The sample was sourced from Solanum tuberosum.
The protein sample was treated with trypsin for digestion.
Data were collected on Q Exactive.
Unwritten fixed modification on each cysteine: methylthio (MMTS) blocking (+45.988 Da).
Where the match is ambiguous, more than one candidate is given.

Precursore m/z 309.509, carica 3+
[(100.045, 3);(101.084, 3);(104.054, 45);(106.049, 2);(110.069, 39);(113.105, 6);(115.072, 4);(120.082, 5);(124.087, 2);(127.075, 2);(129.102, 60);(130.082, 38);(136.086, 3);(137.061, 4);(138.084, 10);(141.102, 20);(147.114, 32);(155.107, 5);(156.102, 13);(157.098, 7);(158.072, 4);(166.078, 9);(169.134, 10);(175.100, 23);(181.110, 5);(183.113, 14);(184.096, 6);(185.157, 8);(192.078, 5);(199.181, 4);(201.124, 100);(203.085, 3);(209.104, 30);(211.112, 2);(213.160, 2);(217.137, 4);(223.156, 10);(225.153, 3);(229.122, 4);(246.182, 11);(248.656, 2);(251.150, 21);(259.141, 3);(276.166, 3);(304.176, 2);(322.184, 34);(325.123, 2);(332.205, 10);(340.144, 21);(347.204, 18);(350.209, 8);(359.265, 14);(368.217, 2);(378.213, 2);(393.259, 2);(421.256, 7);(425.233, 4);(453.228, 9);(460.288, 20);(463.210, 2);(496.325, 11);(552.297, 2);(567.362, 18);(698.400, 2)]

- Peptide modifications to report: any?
  No, none to report.

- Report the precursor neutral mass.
  Neutral mass: 925.505 Da; formula: (m/z − 1.00728) × 3.

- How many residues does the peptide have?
  8 amino acid residues.

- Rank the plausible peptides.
  DLMAHLVK
Estimated confidence: secure, 99%
Other possibilities: nothing close

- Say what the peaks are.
  a2 201.124 | y1-H2O 129.102 | immonium M 104.054 | y1 147.114 | internal MAH 340.144 | y5 567.362 | y3 359.265 | y4 496.325 | y2 246.182 | internal LMAH 453.228 | internal AHLV 421.256 | y6 698.400

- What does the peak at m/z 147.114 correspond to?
  The ion y1 gives the peak at m/z 147.114; it corresponds to the last residue (K), charge 1+.

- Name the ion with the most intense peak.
  Identity of m/z 201.124: a2 - the first 2 residues (DL), charge 1+, minus CO.